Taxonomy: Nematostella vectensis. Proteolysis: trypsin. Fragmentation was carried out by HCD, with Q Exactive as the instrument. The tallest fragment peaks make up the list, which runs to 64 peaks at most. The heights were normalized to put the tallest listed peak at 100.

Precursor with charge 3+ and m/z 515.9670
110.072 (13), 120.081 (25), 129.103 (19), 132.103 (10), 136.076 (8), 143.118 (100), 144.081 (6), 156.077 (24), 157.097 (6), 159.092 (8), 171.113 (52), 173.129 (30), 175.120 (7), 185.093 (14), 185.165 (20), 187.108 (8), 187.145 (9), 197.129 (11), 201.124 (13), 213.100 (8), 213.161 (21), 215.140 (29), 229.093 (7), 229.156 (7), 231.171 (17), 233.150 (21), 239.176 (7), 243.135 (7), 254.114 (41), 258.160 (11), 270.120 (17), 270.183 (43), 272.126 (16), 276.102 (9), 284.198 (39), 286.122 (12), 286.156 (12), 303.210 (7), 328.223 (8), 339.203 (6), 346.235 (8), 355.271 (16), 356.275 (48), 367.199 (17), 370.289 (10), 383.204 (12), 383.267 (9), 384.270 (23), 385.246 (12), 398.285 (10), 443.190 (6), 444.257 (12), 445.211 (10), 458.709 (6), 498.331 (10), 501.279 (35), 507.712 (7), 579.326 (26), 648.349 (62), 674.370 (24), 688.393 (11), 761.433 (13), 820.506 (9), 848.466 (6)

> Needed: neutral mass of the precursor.
1544.879 Da, from (m/z − 1.00728) × 3.

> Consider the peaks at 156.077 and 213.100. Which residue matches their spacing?
The distance between the peaks is 57.023, which fits the residue mass of glycine (G), 57.021.

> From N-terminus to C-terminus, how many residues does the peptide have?
Its length is 15 residues.

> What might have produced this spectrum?
GLDVNNIKIPVIGGH
Match confidence: 0.99
Lower-ranked matches: none

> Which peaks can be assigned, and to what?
{"y1 +H": 156.077, "y2 +G": 213.100, "y3 +G": 270.120, "y4 +I": 383.204, "y6 +PV": 579.326, "y8 +KI": 820.506, "y13++": 688.393, "b2 +GL": 171.113, "b4-H2O": 367.199, "a2": 143.118, "int(VIG)": 270.183, "int(IKI)": 355.271, "int(DVNN)": 443.190, "H immonium": 110.072}

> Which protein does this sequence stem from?
Malate dehydrogenase (NEMVEDRAFT_v1g248519, A7T1J0), residues 191 to 205.

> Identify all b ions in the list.
b2.